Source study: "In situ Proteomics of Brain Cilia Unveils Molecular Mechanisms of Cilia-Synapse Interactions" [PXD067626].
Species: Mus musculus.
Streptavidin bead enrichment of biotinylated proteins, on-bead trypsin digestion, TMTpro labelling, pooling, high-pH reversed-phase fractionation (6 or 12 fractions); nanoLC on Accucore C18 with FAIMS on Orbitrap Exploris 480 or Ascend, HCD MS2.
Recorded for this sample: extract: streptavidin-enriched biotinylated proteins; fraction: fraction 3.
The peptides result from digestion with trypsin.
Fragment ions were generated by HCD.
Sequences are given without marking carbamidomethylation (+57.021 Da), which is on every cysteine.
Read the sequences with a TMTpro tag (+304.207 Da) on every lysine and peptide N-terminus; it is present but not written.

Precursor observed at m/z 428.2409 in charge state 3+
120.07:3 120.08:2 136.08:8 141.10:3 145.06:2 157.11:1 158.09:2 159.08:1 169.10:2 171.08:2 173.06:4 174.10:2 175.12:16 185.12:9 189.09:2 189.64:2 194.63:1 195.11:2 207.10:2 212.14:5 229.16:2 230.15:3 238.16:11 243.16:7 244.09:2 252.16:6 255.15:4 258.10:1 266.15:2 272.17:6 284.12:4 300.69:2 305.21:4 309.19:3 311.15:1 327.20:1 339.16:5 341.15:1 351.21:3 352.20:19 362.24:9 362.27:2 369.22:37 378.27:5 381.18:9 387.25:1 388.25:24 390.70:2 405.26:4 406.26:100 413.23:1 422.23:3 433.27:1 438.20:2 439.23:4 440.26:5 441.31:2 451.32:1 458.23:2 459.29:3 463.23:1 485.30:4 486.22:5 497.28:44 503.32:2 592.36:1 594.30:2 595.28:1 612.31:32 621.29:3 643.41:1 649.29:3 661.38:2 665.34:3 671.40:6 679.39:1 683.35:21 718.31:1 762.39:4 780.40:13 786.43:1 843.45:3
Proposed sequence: TPPAN(+0.98)GAPPR
Probability: 99%
Modifications: deamidation on N5
Theoretical neutral mass: 1281.7002 Da
Cleavages seen: 9 of 9
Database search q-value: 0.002
Source protein: Proline-rich transmembrane protein 2 (Prrt2, E9PUL5)
Location: 214-223
Protein's organism: Mus musculus
Precursor neutral mass: 1281.701 Da
Residues the ladder does not order: none
Assignments: 175.12 (y1) | 272.17 (y2) | 369.22 (y3) | 185.12 (y3 2+) | 440.26 (y4) | 497.28 (y5) | 612.31 (y6) | 683.35 (y7) | 780.40 (y8) | 390.70 (y8 2+) | 439.23 (y9 2+) | 406.26 (b1) | 503.32 (b2) | 671.40 (b4) | 786.43 (b5) | 843.45 (b6) | 157.11 (y1-H2O) | 158.09 (y1-NH3) | 255.15 (y2-NH3) | 351.21 (y3-H2O) | 352.20 (y3-NH3) | 595.28 (y6-NH3) | 485.30 (b2-H2O) | 378.27 (a1) | 643.41 (a4) | 141.10 (internal PA-CO) | 145.06 (internal N(+0.98)G-CO) | 169.10 (internal PA) | 173.06 (internal N(+0.98)G) | 195.11 (internal PP) | 244.09 (internal AN(+0.98)G) | 266.15 (internal PPA) | 284.12 (internal PAN(+0.98)) | 341.15 (internal PAN(+0.98)G) | 381.18 (internal PPAN(+0.98)) | 438.20 (internal PPAN(+0.98)G) | 305.21 (intact tag)